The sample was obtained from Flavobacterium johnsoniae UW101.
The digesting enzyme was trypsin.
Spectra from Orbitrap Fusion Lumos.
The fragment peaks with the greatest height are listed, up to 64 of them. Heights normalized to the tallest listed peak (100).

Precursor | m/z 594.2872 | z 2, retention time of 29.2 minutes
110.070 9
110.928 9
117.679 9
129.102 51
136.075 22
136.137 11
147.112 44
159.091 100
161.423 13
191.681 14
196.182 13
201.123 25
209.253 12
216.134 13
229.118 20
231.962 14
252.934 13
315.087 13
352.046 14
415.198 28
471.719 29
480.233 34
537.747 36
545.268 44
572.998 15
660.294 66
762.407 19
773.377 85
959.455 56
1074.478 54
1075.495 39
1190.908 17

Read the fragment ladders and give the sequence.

The neutral mass is 1186.560 Da for the 2+ precursor at m/z 594.2872.

y ladder (C-terminus first), start = water + proton (19.018):
y1 147.112: +128.094 = K
y? 545.268: +398.156 = residues left unassigned
y? 660.294: +115.026 = D
y? 773.377: +113.083 = L/I
y? 959.455: +186.078 = W
y? 1074.478: +115.023 = D
MH+ minus the last y ion: 113.09 = L/I

b series from the N-terminal end, starting value H+ (1.007):
b2 229.118: +228.111 = a gap (could be D + L/I, or E + V, or M + P, in either order)
b3 415.198: +186.080 = W

Result: LDWLD(398.156 Da)K, incomplete where a mass is shown. L is written for L/I.

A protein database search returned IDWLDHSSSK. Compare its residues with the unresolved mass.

- HSSS: calculated 398.155, observed 398.156
Whole peptide: calculated 1186.562 Da, measured 1186.560.

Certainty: high
Explained peaks: {"y(1)": 147.112, "y(5)": 545.268, "y(6)": 660.294, "y(7)": 773.377, "y(8)": 959.455, "y(8)^2+": 480.233, "y(9)": 1074.478, "y(9)^2+": 537.747, "b(2)": 229.118, "b(3)": 415.198, "y(1)-H2O": 129.102, "y(2)-H2O": 216.134, "y(8)-NH3^2+": 471.719, "a(2)": 201.123, "imm(H)": 110.070, "imm(W)": 159.091}